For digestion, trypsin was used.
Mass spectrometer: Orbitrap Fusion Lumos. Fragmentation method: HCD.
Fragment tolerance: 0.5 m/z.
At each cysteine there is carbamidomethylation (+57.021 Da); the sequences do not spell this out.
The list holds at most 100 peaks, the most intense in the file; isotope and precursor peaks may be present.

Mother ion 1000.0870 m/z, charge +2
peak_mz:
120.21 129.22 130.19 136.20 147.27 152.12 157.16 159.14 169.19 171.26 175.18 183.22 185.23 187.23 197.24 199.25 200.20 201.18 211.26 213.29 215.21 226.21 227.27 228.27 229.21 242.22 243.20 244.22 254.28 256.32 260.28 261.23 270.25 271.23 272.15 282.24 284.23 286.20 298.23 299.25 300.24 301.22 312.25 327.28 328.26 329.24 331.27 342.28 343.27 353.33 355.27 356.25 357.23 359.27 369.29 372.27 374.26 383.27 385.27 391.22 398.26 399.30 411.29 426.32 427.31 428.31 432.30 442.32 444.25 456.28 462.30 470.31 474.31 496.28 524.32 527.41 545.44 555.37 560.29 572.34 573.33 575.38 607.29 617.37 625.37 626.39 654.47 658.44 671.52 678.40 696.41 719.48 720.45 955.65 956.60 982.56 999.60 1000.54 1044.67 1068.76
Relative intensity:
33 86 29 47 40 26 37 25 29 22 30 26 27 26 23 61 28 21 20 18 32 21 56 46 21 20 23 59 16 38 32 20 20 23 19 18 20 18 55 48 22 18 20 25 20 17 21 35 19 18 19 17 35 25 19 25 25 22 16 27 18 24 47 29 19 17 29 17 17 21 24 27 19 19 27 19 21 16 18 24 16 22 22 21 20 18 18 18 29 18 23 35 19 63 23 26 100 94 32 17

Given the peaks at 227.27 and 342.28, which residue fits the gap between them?
Observed difference: 115.01. Matching residue: aspartate (D). Residue mass: 115.03.

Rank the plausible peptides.
* LLDQFADKIPAELLTALK, 90%

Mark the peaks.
{"147.27": "y1", "260.28": "y2", "331.27": "y3", "432.30": "y4", "545.44": "y5", "658.44": "y6", "955.65": "y9", "1068.76": "y10", "227.27": "b2", "342.28": "b3", "470.31": "b4", "617.37": "b5", "1044.67": "b9", "129.22": "y1-H2O", "242.22": "y2-H2O", "527.41": "y5-H2O", "199.25": "a2", "442.32": "a4", "120.21": "F immonium", "956.60": "y9 13C"}